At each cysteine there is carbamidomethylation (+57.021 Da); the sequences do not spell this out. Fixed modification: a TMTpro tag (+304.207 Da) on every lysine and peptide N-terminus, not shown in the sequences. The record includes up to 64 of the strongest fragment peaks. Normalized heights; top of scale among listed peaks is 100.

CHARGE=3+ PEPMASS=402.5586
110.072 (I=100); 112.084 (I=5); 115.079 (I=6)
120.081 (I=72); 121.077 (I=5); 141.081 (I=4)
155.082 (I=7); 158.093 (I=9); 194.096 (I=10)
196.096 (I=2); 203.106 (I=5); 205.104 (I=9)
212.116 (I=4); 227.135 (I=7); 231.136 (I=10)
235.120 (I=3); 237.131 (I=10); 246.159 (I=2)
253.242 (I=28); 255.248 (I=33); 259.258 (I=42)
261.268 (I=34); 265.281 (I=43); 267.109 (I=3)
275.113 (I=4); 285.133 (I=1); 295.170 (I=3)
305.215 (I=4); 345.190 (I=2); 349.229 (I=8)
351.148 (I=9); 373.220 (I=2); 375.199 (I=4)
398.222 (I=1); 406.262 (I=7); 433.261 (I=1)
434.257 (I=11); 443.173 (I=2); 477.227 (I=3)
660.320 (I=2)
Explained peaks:
246.16  y2
375.20  y3
434.26  b1
158.09  y1-NH3
406.26  a1
398.22  LFH internal
110.07  H immonium
120.08  F immonium
305.22  whole tag
First choice: ELFHEAR (confidence 80%)

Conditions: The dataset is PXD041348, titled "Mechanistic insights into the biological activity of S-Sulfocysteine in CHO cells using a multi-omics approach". The sample under study is from Cricetulus griseus. Proteolysis was carried out with trypsin. The peptides were measured on timsTOF Pro.